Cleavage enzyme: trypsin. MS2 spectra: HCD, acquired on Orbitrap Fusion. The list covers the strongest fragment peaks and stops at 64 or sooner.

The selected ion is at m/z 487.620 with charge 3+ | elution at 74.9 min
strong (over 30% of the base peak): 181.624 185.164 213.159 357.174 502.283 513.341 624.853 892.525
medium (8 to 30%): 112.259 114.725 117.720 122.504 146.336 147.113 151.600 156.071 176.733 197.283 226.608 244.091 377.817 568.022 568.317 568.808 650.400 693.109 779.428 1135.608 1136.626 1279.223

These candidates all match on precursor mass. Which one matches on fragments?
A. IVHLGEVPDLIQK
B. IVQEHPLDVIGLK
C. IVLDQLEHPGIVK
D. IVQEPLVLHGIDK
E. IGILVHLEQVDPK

Candidate C. Matched fragment ions of the b and y series: 3 for A, 3 for B, 9 for C, 3 for D and 1 for E.

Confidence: almost certain, 99%
Labelled peaks: 147.113: y1, 185.164: a2, 213.159: b2, 244.091: int DQ, 357.174: int LDQ, 502.283: y9-NH3++, 513.341: y5, 568.317: y10++, 624.853: y11++, 650.400: y6, 779.428: y7, 892.525: y8, 1135.608: y10